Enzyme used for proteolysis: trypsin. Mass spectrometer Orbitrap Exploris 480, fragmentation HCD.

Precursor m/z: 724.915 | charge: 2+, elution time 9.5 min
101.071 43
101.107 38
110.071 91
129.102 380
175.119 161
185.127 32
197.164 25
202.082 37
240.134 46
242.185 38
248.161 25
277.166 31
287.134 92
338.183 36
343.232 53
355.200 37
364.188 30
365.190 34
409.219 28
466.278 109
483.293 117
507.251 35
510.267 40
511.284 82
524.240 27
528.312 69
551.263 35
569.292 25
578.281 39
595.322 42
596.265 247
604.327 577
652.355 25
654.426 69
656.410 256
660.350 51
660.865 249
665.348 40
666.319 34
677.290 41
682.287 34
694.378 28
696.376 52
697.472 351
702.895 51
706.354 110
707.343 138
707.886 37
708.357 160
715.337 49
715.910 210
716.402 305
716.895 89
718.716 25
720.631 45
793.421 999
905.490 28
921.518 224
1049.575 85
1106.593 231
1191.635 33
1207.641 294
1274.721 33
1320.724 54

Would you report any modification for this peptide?
No, none.

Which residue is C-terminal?
Arginine, i.e. R.

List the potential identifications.
KITGQKPSVTYAR, 99%

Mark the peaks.
y7 = 793.421 | y11^2 = 604.327 | prec-NH3^2 = 716.402 | y11 = 1207.641 | b6 = 656.410 | y12^2 = 660.865 | y10 = 1106.593 | y8 = 921.518 | prec-H2O^2 = 715.910 | y1 = 175.119 | int. TGQ = 287.134 | y9 = 1049.575 | b5-NH3 = 511.284 | b5 = 528.312 | y12 = 1320.724 | b3 = 343.232 | y6 = 696.376 | Imm-Q = 101.071 | y11-H2O^2 = 595.322 | y4 = 510.267 | b2 = 242.185 | a1 = 101.107 | b12 = 1274.721 | int. VTY = 364.188 | y3 = 409.219 | y12-NH3^2 = 652.355

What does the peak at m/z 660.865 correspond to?
The signal at m/z 660.865 corresponds to y12^2, namely the last 12 residues (ITGQKPSVTYAR), charge 2+.